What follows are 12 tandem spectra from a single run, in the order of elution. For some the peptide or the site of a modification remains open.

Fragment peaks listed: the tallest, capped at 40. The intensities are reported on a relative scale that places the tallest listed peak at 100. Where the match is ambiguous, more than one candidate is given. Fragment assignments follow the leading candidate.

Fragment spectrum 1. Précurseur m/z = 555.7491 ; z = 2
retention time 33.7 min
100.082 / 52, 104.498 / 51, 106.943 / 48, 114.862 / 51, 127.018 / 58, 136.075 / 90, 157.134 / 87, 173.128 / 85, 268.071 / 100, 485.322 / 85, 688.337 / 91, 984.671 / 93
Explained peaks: 136.075 = imm. Y, 688.337 = y5
Best match: YVC[+57.0215]MLC[+57.0215]HK [possible, 40%]; else other [possible, 60%]

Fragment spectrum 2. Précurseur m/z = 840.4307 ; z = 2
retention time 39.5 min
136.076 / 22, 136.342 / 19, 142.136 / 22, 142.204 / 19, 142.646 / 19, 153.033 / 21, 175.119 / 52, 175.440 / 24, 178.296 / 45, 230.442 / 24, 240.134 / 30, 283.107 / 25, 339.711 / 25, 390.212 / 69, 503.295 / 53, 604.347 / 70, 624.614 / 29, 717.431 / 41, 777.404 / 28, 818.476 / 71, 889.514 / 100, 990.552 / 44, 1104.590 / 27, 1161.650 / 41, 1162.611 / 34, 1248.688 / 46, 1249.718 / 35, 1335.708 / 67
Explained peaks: none made
Best match: none found

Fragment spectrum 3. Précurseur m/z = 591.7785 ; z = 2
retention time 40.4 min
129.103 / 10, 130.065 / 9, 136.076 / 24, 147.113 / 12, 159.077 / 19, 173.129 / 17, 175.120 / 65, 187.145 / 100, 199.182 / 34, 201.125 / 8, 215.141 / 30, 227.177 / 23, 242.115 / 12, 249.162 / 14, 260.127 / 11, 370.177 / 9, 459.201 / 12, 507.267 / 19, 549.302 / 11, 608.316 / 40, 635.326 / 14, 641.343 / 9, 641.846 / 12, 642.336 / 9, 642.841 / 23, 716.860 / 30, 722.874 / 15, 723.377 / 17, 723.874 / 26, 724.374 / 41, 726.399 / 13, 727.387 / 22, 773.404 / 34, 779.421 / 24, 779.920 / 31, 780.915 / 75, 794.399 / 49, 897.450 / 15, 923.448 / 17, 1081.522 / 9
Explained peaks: 129.103 = y1-H2O, 147.113 = y1, 159.077 = b2, 242.115 = b3-H2O, 260.127 = b3, 507.267 = y4, 608.316 = y5, 794.399 = y6, 923.448 = y7, 1081.522 = y9
Best match: TGTEWTSC[+57.0215]IK [probable, 95%]

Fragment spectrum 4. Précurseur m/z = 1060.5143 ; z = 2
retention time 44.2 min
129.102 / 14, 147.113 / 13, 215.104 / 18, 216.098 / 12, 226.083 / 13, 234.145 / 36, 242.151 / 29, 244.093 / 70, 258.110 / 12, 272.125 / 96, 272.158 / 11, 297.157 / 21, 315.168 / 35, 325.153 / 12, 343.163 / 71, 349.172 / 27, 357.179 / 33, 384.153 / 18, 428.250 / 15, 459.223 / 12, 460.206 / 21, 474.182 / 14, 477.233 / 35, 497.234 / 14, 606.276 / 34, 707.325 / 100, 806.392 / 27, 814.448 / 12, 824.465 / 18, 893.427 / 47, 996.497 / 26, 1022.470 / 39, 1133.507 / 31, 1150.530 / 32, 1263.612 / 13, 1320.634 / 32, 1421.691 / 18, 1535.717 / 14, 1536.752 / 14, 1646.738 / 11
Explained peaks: none made
Best match: not identified

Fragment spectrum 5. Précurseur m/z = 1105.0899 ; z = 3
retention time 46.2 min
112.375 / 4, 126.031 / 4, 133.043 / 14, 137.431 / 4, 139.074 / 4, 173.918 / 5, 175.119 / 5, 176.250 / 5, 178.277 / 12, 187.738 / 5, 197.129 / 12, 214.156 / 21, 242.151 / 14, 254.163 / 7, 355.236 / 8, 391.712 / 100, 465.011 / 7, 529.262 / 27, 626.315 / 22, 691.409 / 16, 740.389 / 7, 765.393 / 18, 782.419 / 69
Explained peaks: 133.043 = imm. C(cam), 175.119 = y1, 214.156 = a2, 242.151 = b2, 254.163 = int. PR, 355.236 = b3, 391.712 = y6(2+), 529.262 = y4, 765.393 = y6-NH3, 782.419 = y6
Best match: QLLC[+57.0215]NGDNDC[+57.0215]GDFSDEDDC[+57.0215]EGDPRPPC[+57.0215]R [possible, 60%]; else other [possible, 40%]

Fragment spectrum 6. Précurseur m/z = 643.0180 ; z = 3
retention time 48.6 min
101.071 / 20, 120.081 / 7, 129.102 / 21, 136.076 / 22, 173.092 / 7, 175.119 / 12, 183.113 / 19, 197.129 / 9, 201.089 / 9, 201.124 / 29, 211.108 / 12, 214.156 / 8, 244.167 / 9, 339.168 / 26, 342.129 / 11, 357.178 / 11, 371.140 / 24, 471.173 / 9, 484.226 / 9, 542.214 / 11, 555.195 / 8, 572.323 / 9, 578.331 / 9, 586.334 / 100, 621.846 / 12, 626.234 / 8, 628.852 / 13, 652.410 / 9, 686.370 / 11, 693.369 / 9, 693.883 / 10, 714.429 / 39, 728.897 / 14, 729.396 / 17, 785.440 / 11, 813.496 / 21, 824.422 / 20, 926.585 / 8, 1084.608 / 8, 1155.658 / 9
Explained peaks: none made
Best match: unidentified

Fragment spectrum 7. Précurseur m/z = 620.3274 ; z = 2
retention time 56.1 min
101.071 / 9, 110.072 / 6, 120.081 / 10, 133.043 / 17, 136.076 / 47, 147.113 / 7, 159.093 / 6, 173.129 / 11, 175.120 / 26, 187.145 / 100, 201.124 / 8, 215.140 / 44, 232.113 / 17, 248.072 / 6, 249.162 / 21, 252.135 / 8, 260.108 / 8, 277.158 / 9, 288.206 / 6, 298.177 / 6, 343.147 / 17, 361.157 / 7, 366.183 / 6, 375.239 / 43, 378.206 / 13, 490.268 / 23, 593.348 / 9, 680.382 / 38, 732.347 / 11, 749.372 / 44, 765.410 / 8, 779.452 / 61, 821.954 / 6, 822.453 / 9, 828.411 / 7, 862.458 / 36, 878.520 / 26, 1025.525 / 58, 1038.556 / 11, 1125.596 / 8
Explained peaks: none made
Best match: no reliable match

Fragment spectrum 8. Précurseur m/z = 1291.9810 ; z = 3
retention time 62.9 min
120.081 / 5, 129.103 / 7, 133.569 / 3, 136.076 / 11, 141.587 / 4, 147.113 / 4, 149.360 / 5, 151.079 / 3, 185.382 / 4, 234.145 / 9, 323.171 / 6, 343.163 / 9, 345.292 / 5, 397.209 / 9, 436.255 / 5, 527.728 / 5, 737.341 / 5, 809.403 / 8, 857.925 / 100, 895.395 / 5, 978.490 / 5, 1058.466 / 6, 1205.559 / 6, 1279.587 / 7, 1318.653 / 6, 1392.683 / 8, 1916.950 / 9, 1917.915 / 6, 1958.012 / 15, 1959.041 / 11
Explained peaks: none made
Best match: no reliable match

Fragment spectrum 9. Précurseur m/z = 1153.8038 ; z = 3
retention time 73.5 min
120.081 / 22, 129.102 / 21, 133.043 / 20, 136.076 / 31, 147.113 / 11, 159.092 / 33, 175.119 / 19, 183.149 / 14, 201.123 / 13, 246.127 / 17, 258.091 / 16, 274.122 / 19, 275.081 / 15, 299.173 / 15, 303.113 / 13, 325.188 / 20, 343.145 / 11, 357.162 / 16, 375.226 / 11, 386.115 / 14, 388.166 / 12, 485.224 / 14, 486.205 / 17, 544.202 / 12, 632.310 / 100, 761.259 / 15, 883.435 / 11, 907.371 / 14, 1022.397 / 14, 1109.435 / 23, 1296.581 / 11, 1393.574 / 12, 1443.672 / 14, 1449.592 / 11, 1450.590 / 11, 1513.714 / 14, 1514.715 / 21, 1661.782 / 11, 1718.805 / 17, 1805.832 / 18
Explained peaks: 129.102 = y1-H2O, 133.043 = imm. C(cam), 136.076 = imm. Y, 147.113 = y1, 159.092 = imm. W, 325.188 = int. PIN, 357.162 = int. PC[+57.0215]V, 375.226 = y3, 386.115 = b3-H2O, 388.166 = int. INC[+57.0215], 485.224 = int. C[+57.0215]PIN, 486.205 = int. PC[+57.0215]VE, 632.310 = y5, 761.259 = int. PWSDC[+57.0215]D, 907.371 = y7, 1022.397 = y8, 1109.435 = y9, 1449.592 = y12, 1450.590 = y12 M+1
Best match: EC[+57.0215]NWQSC[+57.0215]PINC[+57.0215]LLGDYGPWSDC[+57.0215]DPC[+57.0215]VEK [probable, 90%]

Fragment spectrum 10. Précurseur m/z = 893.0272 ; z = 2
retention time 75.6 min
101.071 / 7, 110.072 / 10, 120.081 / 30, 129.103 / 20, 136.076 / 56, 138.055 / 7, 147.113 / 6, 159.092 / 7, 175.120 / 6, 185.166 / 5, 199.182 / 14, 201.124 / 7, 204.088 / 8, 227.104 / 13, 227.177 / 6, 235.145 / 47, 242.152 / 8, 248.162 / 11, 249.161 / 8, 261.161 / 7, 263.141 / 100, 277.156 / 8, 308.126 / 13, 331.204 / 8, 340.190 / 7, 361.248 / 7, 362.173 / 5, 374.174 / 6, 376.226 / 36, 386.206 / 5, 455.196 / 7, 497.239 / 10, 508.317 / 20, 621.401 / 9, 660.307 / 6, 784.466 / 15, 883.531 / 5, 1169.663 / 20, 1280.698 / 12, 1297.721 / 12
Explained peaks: none made
Best match: no peptide assigned
Several fragments fit a peptide of similar m/z: VYLIQGTQVYIFLTK, 2+, precursor 893.51. Ions: 147.113 = y1, 248.162 = y2, 263.141 = b2, 361.248 = y3, 376.226 = b3, 508.317 = y4, 621.401 = y5, 784.466 = y6, 883.531 = y7, 1169.663 = y10, 1297.721 = y11

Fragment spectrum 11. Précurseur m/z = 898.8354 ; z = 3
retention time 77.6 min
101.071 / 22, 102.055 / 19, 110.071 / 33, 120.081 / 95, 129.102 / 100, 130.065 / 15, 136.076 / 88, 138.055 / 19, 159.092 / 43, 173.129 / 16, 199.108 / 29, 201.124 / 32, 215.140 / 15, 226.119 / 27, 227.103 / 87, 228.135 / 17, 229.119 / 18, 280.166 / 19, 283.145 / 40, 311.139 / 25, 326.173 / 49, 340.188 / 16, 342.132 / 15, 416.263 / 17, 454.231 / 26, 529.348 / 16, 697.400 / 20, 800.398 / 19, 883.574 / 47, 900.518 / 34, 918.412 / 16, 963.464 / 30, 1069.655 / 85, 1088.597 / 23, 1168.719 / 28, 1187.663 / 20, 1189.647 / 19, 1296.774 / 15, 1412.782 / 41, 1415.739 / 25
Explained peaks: 101.071 = a1, 159.092 = imm. W, 416.263 = y3, 529.348 = y4, 883.574 = y8, 1069.655 = y9, 1168.719 = y10, 1296.774 = y11
Best match: QNTAALTSAPTLTQQVWGALILLQR [probable, 90%]

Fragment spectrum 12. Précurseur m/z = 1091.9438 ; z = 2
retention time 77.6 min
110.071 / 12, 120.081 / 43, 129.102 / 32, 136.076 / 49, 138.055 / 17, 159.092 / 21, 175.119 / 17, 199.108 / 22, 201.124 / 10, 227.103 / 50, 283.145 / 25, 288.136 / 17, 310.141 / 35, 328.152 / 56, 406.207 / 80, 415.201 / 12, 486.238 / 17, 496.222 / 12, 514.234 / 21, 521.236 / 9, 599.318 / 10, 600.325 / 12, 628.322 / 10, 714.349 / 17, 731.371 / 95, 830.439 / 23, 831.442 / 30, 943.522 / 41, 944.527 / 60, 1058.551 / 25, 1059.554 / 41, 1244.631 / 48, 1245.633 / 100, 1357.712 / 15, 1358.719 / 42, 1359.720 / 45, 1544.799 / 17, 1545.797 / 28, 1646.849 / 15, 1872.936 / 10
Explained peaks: none made
Best match: unassigned
Several fragments fit a peptide of similar m/z: YFPETWIWDLVPLDSSGR, 2+, precursor 1091.04. Ions: 175.119 = y1, 406.207 = y4, 731.371 = y7, 830.439 = y8, 943.522 = y9, 1058.551 = y10, 1244.631 = y11, 1357.712 = y12

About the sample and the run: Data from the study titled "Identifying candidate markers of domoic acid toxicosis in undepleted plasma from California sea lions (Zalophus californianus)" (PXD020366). Species sampled: Zalophus californianus. Re-analysis of undepleted plasma from California sea lions with or without chronic domoic acid toxicosis, to find candidate protein markers of the disease. 31 plasma samples (14 with toxicosis, 17 without) were analysed in randomized order by label-free shotgun proteomics, with a pooled sample as technical replicate. Sample details: material: plasma, undepleted. The protein sample was treated with trypsin for digestion. Mass spectrometer: Orbitrap Fusion Lumos.